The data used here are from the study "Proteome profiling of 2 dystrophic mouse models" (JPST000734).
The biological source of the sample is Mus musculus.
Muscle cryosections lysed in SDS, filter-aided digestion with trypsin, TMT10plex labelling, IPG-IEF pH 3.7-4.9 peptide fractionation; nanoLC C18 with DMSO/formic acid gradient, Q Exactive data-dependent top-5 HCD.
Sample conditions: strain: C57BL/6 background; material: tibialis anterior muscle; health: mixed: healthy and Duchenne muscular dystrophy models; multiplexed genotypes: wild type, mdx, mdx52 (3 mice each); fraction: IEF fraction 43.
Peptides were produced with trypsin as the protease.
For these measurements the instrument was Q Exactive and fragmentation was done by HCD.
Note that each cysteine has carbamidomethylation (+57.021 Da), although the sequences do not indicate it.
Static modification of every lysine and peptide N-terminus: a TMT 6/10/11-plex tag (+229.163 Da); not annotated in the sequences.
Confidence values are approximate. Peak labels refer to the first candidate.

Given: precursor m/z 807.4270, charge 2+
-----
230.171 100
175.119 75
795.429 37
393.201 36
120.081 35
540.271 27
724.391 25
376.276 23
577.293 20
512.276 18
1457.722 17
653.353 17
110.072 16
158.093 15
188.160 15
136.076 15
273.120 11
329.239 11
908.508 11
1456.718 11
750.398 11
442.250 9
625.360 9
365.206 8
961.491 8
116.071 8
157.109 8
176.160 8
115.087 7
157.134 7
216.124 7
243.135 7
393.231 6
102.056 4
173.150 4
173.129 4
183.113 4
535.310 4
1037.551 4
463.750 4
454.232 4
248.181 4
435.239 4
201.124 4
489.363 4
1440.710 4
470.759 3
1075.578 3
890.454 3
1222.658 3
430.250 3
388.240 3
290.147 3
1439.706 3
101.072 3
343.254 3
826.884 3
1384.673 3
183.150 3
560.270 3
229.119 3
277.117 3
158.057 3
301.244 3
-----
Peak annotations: 175.119 y1 +R | 290.147 y2 +D | 577.293 y5 +SSL | 890.454 y8 +ALE | 961.491 y9 +A | 393.201 b1 +M[Dioxidation] | 540.271 b2 +F | 653.353 b3 +L | 724.391 b4 +A | 795.429 b5 +A | 908.508 b6 +L | 1037.551 b7 +E | 1439.706 b11 | 157.109 y1-H2O | 158.093 y1-NH3 | 273.120 y2-NH3 | 560.270 y5-NH3 | 365.206 a1 | 512.276 a2 | 625.360 a3 | 173.129 int SL-CO | 183.113 int SL-H2O | 201.124 int SL | 229.119 int LD | 243.135 int LE | 102.056 E immonium | 120.081 F immonium | 230.171 intact tag | 1440.710 b11+i
Putative peptide: M[Dioxidation]FLAALESSLDR 90%
Calculated monoisotopic mass: 1612.8333 Da
Precursor mass error: +3.8 ppm
Matched intensity: 68%
Bond coverage: 9 of 11
Protein: Tripartite motif-containing protein 72 (Trim72, Q1XH17)
Protein positions: 181-192
Organism: Mus musculus
Order taken from the database: S8-L10